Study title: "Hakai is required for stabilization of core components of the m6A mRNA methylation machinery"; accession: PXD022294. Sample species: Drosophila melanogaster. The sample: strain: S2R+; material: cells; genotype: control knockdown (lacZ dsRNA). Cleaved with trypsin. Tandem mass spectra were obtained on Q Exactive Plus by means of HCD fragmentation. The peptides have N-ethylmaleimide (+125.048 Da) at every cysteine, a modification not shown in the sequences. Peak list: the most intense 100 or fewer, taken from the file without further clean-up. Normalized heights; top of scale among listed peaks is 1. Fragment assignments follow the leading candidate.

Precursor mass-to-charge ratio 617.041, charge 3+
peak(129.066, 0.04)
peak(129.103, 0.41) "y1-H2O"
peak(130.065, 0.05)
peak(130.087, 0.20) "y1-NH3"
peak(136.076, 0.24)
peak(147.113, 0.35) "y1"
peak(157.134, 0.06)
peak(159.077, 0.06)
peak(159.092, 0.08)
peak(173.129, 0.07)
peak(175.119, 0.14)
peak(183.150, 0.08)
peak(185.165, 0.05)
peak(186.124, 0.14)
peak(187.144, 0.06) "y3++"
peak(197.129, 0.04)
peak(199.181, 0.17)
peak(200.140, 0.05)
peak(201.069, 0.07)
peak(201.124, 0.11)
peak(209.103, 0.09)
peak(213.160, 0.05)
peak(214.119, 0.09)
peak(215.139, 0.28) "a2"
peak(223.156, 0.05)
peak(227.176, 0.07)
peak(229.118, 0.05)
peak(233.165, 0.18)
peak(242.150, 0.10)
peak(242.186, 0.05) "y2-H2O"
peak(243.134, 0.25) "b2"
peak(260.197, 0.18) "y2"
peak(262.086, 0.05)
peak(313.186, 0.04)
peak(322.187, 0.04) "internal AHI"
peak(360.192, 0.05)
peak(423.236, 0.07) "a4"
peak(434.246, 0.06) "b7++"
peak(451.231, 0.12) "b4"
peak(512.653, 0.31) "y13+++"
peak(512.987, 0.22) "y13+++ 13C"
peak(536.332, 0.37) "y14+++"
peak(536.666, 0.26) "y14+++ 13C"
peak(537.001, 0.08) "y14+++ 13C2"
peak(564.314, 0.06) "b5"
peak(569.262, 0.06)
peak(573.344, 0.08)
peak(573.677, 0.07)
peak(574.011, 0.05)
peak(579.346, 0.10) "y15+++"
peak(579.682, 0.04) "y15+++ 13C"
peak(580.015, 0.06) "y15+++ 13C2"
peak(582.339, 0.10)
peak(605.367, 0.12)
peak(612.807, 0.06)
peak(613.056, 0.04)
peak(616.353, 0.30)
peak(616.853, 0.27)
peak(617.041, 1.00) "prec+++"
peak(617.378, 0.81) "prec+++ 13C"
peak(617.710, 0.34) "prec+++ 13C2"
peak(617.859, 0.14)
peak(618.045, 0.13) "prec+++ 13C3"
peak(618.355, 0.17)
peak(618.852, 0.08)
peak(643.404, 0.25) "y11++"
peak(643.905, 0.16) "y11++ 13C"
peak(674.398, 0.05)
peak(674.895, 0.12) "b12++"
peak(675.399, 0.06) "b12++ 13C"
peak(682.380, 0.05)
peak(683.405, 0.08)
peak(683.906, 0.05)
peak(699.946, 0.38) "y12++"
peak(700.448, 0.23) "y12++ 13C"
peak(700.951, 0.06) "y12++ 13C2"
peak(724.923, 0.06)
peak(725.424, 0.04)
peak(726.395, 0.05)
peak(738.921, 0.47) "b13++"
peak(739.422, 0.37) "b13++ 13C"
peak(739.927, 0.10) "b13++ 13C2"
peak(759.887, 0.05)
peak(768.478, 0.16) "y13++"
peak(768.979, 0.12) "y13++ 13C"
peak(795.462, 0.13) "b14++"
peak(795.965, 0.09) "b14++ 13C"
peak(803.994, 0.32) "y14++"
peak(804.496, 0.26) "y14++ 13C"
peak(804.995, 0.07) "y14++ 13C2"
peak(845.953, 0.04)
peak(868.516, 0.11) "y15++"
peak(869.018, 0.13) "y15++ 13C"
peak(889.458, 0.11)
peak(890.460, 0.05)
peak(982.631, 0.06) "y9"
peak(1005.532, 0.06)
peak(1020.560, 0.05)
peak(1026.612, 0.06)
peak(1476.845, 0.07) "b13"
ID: LEAHIFRPLASLQILK
Estimated probability: 0.99
Modified residues: none; Molecular formula: C87H145N23O21; Matched intensity: 67%; Bonds covered: 10 of 15; Species: Drosophila melanogaster; Order not fixed by the main ion series: F6-R7, P8-L12